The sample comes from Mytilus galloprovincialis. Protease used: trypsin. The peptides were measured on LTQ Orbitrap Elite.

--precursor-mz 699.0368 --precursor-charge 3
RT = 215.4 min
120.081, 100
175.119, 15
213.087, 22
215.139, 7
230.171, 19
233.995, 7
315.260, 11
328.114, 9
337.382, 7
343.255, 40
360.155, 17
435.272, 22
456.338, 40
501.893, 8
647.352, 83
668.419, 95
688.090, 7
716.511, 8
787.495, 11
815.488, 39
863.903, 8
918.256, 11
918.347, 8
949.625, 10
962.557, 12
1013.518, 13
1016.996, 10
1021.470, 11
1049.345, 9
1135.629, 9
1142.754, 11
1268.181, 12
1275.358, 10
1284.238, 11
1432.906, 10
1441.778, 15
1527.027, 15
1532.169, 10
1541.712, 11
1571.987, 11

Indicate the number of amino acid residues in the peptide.
A total of 15 residues.

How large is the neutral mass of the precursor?
Take the m/z, subtract 1.00728, multiply what remains by 3, and you get 2094.089 Da.

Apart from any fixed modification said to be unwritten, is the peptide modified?
Yes. To be listed: a TMT 6/10/11-plex tag on the N-terminus.

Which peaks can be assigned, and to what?
y1 = 175.119, y3 = 435.272, y5 = 647.352, b1 = 343.255, b2 = 456.338, b4 = 668.419, b5 = 815.488, b6 = 962.557, a1 = 315.260, a5 = 787.495, internal PD = 213.087, internal DPD = 328.114, internal PDF = 360.155, immonium F = 120.081, cleaved tag = 230.171

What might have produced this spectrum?
[+229.1629]-LLPDFFLEEDPDFLR (0.99)

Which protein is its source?
Hydroxysteroid dehydrogenase-like protein 2 (MGAL_10B011465, A0A8B6BVE0), residues 271 to 285.

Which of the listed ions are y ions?
y1, y3 and y5.

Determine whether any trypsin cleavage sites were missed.
No site was missed.

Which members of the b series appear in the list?
b1, b2, b4, b5 and b6.